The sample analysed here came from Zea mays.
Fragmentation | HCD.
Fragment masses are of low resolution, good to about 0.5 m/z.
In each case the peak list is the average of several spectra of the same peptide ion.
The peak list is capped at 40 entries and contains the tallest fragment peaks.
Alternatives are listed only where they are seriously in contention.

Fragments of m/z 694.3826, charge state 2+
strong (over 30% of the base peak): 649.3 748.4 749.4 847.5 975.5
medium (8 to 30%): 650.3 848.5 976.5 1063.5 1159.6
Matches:
1. LDPSQVVEVFVR | strong
Monoisotopic mass: 1386.7507 Da | Explained intensity: 94%
Marked peaks: 649.3 is y5, 650.3 is y5 M+1, 748.4 is y6, 749.4 is y6 M+1, 847.5 is y7, 848.5 is y7 M+1, 975.5 is y8, 976.5 is y8 M+1, 1159.6 is y10